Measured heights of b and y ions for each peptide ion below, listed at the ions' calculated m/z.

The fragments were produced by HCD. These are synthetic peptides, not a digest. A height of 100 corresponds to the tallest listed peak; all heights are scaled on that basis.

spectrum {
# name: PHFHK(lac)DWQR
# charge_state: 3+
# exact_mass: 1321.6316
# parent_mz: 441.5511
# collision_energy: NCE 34
peak	m/e	Rel. Int. (%)	Annotation
1	175.12	74	y1
2	235.12	67	b2
3	303.18	29	y2
4	360.18	2	b5^2+
5	382.19	14	b3
6	417.70	8	b6^2+
7	471.23	43	y6^2+
8	489.26	100	y3
9	519.25	7	b4
10	544.77	11	y7^2+
11	604.28	78	y4
12	613.30	18	y8^2+
13	719.36	2	b5
14	804.40	91	y5
15	834.39	2	b6
16	941.46	65	y6
17	1088.53	32	y7
}

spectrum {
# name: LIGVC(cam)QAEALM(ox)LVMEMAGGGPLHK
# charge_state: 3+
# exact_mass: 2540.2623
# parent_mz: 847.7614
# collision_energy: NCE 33
peak	m/e	Rel. Int. (%)	Annotation
1	147.11	30	y1
2	227.18	47	b2
3	284.17	28	y2
4	284.20	40	b3
5	383.27	7	b4
6	494.31	16	y4
7	551.33	16	y5
8	608.35	14	y6
9	665.37	62	y7
10	736.41	51	y8
11	867.45	56	y9
12	996.49	48	y10
13	1127.53	100	y11
14	1158.05	14	y22^2+
15	1226.60	44	y12
16	1339.69	25	y13
17	1486.72	13	y14
}

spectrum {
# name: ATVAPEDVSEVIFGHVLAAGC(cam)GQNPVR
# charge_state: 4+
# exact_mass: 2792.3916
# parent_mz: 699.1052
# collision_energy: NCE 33
peak	m/e	Rel. Int. (%)	Annotation
1	173.09	49	b2
2	175.12	100	y1
3	186.12	20	y3^2+
4	272.16	73	b3
5	343.20	46	b4
6	371.24	96	y3
7	485.28	87	y4
8	613.34	16	y5
9	670.36	77	y6
10	718.36	19	y14^2+
11	783.39	27	b8
12	817.74	17	y23^3+
13	830.39	41	y7
14	848.44	26	y16^2+
15	887.42	76	y8
16	897.98	20	y17^2+
17	958.45	48	y9
18	1006.01	24	y19^2+
19	1029.49	56	y10
20	1055.55	33	y20^2+
21	1113.06	29	y21^2+
22	1142.57	62	y11
23	1241.64	42	y12
}

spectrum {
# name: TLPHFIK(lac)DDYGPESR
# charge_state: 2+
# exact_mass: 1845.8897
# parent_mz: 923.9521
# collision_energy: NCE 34
peak	m/e	Rel. Int. (%)	Annotation
1	175.12	15	y1
2	215.14	12	b2
3	262.15	26	y2
4	312.19	2	b3
5	449.25	11	b4
6	488.25	8	y4
7	545.27	15	y5
8	596.32	8	b5
9	708.33	54	y6
10	709.40	4	b6
11	768.36	26	y12^2+
12	816.89	60	y13^2+
13	823.36	27	y7
14	873.43	3	y14^2+
15	938.39	29	y8
16	1138.50	58	y9
17	1251.59	70	y10
18	1398.65	100	y11
19	1535.71	18	y12
20	1632.77	17	y13
}

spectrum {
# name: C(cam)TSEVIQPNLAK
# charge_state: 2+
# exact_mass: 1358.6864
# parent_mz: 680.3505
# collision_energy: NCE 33
peak	m/e	Rel. Int. (%)	Annotation
1	147.11	46	y1
2	218.15	16	y2
3	262.09	39	b2
4	331.23	10	y3
5	349.12	6	b3
6	478.16	14	b4
7	542.33	100	y5
8	670.39	9	y6
9	783.47	46	y7
10	882.54	20	y8
11	1011.58	16	y9
12	1098.62	49	y10
}

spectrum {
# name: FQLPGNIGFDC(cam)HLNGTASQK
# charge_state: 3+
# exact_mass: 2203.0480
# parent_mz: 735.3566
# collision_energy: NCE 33
peak	m/e	Rel. Int. (%)	Annotation
1	147.11	26	y1
2	181.61	24	y3^2+
3	275.17	4	y2
4	276.13	100	b2
5	362.20	11	y3
6	389.22	13	b3
7	433.24	6	y4
8	591.31	9	y6
9	705.35	15	y7
10	717.83	7	y13^2+
11	774.37	7	y14^2+
12	818.44	6	y8
13	831.39	4	y15^2+
14	859.90	9	y16^2+
15	908.43	45	y17^2+
16	955.50	11	y9
17	1115.53	11	y10
18	1230.55	8	y11
19	1434.64	27	y13
}

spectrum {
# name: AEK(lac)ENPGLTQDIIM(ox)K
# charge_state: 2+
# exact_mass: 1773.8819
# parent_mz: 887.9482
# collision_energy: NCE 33
peak	m/e	Rel. Int. (%)	Annotation
1	147.11	12	y1
2	201.09	9	b2
3	294.15	34	y2
4	401.20	77	b3
5	407.23	22	y3
6	520.32	14	y4
7	530.25	19	b4
8	566.31	8	y10^2+
9	623.33	3	y11^2+
10	635.34	11	y5
11	644.29	11	b5
12	763.40	11	y6
13	798.36	3	b7
14	864.45	35	y7
15	911.45	4	b8
16	977.53	7	y8
17	1034.56	18	y9
18	1131.61	100	y10
19	1245.65	21	y11
20	1368.66	2	b12
21	1374.69	10	y12
}

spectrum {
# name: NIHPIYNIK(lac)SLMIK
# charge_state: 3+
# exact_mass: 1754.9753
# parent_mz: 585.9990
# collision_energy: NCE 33
peak	m/e	Rel. Int. (%)	Annotation
1	147.11	50	y1
2	228.13	11	b2
3	260.20	25	y2
4	365.19	64	b3
5	391.24	26	y3
6	396.24	11	y6^2+
7	452.78	6	y7^2+
8	462.25	6	b4
9	504.32	15	y4
10	575.33	35	b5
11	591.35	100	y5
12	738.39	43	b6
13	791.47	91	y6
14	852.44	66	b7
15	904.55	16	y7
16	965.52	39	b8
17	1018.60	8	y8
}

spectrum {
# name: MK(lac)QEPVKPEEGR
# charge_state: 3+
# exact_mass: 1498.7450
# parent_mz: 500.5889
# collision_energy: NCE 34
peak	m/e	Rel. Int. (%)	Annotation
1	175.12	5	y1
2	181.10	1	y3^2+
3	232.14	13	y2
4	294.14	17	y5^2+
5	332.16	19	b2
6	343.66	1	b5^2+
7	358.19	11	y6^2+
8	361.18	10	y3
9	393.20	1	b6^2+
10	407.72	1	y7^2+
11	456.25	23	y8^2+
12	457.24	3	b7^2+
13	460.22	10	b3
14	490.23	9	y4
15	520.77	4	y9^2+
16	584.80	9	y10^2+
17	587.28	100	y5
18	589.27	13	b4
19	684.86	23	y11^2+
20	686.32	1	b5
21	715.37	18	y6
22	785.39	2	b6
23	814.44	6	y7
24	911.49	35	y8
25	1040.54	6	y9
26	1168.60	1	y10
}

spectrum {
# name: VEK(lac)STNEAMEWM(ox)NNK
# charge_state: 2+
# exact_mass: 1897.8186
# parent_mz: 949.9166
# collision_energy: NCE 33
peak	m/e	Rel. Int. (%)	Annotation
1	147.11	21	y1
2	229.12	38	b2
3	261.16	21	y2
4	375.20	37	y3
5	429.23	100	b3
6	516.27	14	b4
7	522.23	60	y4
8	708.31	72	y5
9	837.36	55	y6
10	860.40	12	b7
11	968.40	56	y7
12	1039.43	62	y8
13	1168.48	29	y9
14	1282.52	27	y10
15	1383.57	28	y11
16	1470.60	53	y12
}

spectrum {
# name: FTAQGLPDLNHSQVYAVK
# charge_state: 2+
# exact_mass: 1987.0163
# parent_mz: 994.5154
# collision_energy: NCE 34
peak	m/e	Rel. Int. (%)	Annotation
1	147.11	32	y1
2	246.18	17	y2
3	249.12	21	b2
4	317.22	14	y3
5	480.28	17	y4
6	931.50	20	y8
7	1045.54	100	y9
8	1158.63	12	y10
9	1194.59	35	b11
10	1370.71	33	y12
}